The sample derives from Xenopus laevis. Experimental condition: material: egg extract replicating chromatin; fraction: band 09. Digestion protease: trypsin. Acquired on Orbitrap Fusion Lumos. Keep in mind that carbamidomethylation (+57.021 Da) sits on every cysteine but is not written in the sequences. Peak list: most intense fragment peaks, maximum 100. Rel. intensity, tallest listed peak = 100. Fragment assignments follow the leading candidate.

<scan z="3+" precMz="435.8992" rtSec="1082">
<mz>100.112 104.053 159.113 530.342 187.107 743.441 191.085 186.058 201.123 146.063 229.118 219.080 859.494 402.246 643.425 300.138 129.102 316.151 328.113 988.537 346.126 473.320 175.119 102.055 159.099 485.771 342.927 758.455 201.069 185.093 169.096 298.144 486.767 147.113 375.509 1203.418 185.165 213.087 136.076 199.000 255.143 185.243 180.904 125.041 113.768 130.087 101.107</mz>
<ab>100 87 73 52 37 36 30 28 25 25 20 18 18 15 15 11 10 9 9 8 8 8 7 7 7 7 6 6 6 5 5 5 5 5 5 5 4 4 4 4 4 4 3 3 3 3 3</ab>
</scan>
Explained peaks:
mz,ion
147.113,y1+ +K
473.320,y4+ +GLR
530.342,y5+ +G
643.425,y6+ +I
758.455,y7+ +D
859.494,y8+ +T
988.537,y9+ +E
219.080,b2+ +MS
129.102,y1-H2O+
130.087,y1-NH3+
485.771,y9-H2O++
201.069,b2-H2O+
300.138,b3-H2O+
191.085,a2+
316.151,internal SVE
328.113,internal ETD-H2O
346.126,internal ETD
101.107,immonium K
102.055,immonium E
104.053,immonium M
Shortlist:
  MSVETDIGGLRK: 0.99
Modifications: none
Monoisotopic mass: 1304.6758 Da
Precursor mass error: -0.0 ppm
Share of listed intensity explained: 42%
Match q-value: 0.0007